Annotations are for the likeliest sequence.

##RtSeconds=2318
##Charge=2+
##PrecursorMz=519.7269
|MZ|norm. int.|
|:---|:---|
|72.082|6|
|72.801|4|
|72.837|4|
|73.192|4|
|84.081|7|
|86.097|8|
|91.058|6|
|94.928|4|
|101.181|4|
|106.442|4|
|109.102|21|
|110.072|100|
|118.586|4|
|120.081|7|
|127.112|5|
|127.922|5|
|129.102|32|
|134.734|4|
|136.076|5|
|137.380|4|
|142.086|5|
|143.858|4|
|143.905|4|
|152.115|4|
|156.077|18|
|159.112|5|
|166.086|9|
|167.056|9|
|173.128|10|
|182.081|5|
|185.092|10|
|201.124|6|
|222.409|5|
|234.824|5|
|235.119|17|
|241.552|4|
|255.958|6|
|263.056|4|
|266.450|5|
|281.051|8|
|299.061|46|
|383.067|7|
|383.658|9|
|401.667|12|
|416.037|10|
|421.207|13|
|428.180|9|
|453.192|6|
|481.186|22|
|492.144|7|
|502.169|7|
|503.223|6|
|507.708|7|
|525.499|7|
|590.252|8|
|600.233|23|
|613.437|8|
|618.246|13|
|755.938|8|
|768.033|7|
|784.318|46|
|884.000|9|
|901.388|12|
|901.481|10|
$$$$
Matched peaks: 166.09: y1 +F; 421.21: y4 +PSA; 901.39: y8; 235.12: b2 +HP; 481.19: b4 +MD; 618.25: b5 +H; 401.67: b7^2 +PS; 600.23: b5-H2O; 784.32: b7-H2O; 428.18: b8-H2O^2; 453.19: a4; 590.25: a5; 185.09: internal PS; 110.07: immonium H; 120.08: immonium F
Leading candidate: HPMDHPSAF
Certainty: 99%
Competing matches: none found
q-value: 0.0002 | Protein's organism: Homo sapiens

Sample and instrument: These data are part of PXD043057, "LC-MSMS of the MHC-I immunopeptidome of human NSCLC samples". This one is from Homo sapiens. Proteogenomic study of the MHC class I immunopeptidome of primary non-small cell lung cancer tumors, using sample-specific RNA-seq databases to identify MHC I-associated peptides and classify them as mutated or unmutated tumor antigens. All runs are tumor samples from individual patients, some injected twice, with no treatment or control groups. No protease digestion was performed before the peptides were measured. Data were collected on orbitrap.